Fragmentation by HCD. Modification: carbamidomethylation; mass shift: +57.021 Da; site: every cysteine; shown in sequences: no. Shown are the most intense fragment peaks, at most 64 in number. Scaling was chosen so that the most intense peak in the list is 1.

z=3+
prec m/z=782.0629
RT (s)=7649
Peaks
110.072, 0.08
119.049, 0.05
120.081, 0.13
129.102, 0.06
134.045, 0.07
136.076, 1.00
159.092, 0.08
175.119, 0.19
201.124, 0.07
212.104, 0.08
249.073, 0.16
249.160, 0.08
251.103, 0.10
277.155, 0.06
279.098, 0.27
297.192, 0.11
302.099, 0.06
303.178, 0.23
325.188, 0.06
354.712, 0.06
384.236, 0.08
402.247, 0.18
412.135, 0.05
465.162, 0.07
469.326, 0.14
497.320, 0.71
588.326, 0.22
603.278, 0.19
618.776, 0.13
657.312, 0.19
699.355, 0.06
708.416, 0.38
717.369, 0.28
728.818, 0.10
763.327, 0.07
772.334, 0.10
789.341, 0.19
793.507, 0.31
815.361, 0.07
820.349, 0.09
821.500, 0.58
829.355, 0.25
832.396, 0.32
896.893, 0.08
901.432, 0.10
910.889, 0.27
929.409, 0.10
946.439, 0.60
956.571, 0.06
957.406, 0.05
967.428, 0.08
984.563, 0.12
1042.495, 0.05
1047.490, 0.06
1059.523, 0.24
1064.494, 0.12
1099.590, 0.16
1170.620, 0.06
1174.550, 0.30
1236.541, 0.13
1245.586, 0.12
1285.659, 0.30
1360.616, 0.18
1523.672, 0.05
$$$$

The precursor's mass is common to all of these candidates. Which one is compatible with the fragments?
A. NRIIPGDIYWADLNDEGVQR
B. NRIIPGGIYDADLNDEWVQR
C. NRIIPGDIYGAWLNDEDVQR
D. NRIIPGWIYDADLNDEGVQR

Answer: B
The matched b and y ions number 6 for A, 21 for B, 10 for C and 6 for D.

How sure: 99%
Matched peaks:
m/z 136.076: Y immonium
m/z 159.092: W immonium
m/z 175.119: y1
m/z 212.104: int(PGG)
m/z 249.160: int(IY-CO)
m/z 251.103: int(YD-CO)
m/z 277.155: int(IY)
m/z 279.098: int(YD)
m/z 302.099: int(DAD)
m/z 303.178: y2
m/z 325.188: int(IPGG)
m/z 354.712: b7 2+
m/z 384.236: b3
m/z 402.247: y3
m/z 465.162: int(YDAD)
m/z 469.326: a4
m/z 497.320: b4
m/z 588.326: y4
m/z 603.278: int(PGGIYD)
m/z 699.355: y5-H2O
m/z 708.416: b7
m/z 717.369: y5
m/z 793.507: a8
m/z 821.500: b8
m/z 832.396: y6
m/z 929.409: y7-NH3
m/z 946.439: y7
m/z 956.571: a9
m/z 984.563: b9
m/z 1042.495: y8-NH3
m/z 1059.523: y8
m/z 1099.590: b10
m/z 1170.620: b11
m/z 1174.550: y9
m/z 1245.586: y10
m/z 1285.659: b12
m/z 1360.616: y11
m/z 1523.672: y12